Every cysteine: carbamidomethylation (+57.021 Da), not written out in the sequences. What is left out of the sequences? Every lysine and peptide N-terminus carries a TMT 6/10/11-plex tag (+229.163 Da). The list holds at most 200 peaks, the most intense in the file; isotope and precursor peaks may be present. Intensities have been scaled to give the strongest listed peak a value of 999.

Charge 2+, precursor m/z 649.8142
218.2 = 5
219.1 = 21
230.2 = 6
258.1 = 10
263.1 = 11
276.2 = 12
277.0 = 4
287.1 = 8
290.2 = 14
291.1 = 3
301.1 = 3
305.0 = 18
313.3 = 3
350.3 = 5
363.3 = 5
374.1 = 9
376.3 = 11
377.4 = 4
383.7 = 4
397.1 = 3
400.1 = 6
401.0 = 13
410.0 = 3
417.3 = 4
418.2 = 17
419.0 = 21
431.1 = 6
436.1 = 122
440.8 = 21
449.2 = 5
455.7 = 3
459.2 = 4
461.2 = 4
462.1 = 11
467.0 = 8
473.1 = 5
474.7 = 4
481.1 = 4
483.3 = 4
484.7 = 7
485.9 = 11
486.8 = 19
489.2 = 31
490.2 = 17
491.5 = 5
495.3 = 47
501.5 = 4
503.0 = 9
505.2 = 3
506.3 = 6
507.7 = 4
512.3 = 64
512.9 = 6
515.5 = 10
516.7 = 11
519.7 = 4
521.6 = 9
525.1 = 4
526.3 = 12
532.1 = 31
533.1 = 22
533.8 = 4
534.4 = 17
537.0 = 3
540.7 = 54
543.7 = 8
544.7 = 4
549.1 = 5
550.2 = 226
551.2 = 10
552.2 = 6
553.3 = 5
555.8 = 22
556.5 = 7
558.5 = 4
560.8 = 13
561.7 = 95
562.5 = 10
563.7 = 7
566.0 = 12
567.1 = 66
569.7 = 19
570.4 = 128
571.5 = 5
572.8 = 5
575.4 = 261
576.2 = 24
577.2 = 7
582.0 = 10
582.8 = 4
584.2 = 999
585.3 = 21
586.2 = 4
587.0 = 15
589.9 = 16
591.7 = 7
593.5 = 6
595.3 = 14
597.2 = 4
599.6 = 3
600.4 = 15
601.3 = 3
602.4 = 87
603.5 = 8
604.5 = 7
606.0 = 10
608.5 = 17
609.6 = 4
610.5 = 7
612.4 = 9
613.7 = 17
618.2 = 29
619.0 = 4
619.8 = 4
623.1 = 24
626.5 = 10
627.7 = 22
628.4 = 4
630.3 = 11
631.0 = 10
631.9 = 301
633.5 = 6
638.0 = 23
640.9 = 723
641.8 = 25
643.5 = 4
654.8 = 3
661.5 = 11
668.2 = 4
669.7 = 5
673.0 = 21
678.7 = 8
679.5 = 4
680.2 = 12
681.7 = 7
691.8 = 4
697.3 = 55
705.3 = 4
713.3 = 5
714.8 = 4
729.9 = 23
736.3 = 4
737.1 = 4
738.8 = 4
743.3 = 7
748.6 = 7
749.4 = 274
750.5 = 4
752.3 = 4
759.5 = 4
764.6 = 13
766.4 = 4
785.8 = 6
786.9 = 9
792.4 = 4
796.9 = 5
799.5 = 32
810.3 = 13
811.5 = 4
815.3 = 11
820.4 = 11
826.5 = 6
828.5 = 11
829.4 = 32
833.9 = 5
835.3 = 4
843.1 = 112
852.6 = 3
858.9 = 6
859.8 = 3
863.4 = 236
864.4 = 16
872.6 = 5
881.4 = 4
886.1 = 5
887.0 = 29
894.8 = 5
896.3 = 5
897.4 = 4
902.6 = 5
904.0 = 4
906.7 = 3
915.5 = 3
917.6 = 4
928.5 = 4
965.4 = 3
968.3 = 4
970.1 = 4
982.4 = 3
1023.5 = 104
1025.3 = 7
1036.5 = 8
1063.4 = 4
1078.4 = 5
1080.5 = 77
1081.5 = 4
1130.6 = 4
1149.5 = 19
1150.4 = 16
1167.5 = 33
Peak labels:
y(2): 219.1
y(4): 436.1
y(5): 550.2
y(6): 697.3
b(3): 489.2
b(4): 602.4
b(5): 749.4
b(6): 863.4
b(7): 1023.5
b(8): 1080.5
b(9): 1167.5
y(5)-H2O: 532.1
b(4)-H2O: 584.2
parent-H2O++: 640.9
y(5) isotope: 551.2
b(4) isotope: 603.5
b(5) isotope: 750.5
b(6) isotope: 864.4
b(8) isotope: 1081.5
Peptide candidates:
1. SGDLFNCGSL [secure]
PTMs: only the fixed ones | Theoretical neutral mass: 1297.6175 Da | Precursor error: -2.8 ppm | Protein: 2-oxoisovalerate dehydrogenase subunit beta, mitochondrial (Bckdhb, P35738) | Taxon: Rattus norvegicus | Observed mass: 1297.614 Da | Cleavage: one end was not made by the enzyme | Stretches of unproven order: S1-D3

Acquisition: Source species: Rattus norvegicus. The peptides result from digestion with trypsin. The fragmentation method was CID, and the measurements were made on Orbitrap Fusion Lumos. Fragment m/z values are accurate only to about 0.5.